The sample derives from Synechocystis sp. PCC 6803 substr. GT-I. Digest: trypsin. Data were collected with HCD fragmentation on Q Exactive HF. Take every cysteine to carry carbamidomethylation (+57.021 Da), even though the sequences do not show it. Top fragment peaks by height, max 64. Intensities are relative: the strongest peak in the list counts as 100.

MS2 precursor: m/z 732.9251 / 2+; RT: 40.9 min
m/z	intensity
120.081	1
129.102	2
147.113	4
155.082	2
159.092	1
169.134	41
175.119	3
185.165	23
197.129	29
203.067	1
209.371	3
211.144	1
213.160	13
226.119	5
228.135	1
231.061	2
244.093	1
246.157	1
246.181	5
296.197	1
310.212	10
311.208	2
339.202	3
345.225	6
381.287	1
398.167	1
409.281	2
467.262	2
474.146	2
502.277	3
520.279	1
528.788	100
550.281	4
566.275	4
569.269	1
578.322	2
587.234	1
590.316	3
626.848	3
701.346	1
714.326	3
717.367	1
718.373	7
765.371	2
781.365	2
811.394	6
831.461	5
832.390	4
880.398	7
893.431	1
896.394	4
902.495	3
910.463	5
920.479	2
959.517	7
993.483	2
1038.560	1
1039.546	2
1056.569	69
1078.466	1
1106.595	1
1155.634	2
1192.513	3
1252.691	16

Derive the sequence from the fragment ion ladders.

The precursor is at m/z 732.9251, its charge is 2+, and its neutral mass is 1463.836 Da.

y ions in order from the C-terminus, measured from water plus a proton (19.018):
y1 147.113: +128.095 = K
y2 246.181: +99.068 = V
y 590.316: +344.135 = a gap (residues unknown)
y 718.373: +128.057 = Q
y 831.461: +113.088 = L/I
y 902.495: +71.034 = A
y 959.517: +57.022 = G
y 1056.569: +97.052 = P
y 1155.634: +99.065 = V
y 1252.691: +97.057 = P
Intact peptide (MH+) less the final y ion: 212.15 = a gap, perhaps L/I + V

b ladder as read from the N-terminus, with a proton (1.007) as the base:
b2 213.160: +212.153 = a gap, perhaps L/I + V
b3 310.212: +97.052 = P
b4 409.281: +99.069 = V

Reading, N- to C-terminus: {212.153}PVPGALQ{344.135}VK (unresolved stretches are given as masses). I and L are not distinguished.

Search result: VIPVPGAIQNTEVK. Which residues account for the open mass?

212.153 Da is VI, whose residues add up to 212.152.
344.135 Da is NTE, whose residues add up to 344.133.
Peptide mass: 1463.835 Da (calculated).

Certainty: 99%
Identified fragments:
528.788,y10^2
1056.569,y10
169.134,internal PV-28
197.129,internal PV
185.165,a2
1252.691,y12
213.160,b2
310.212,b3
959.517,y9
718.373,y6
246.181,y2
831.461,y7
226.119,internal PGA
147.113,y1
590.316,y5
902.495,y8
626.848,y12^2
339.202,internal PGAI
155.082,internal PG
129.102,y1-18
578.322,y11^2
1155.634,y11
467.262,internal PGAIQ
1039.546,y10-17
409.281,b4
520.279,y10-17^2
1038.560,y10-18
381.287,a4
701.346,y6-17
211.144,internal IP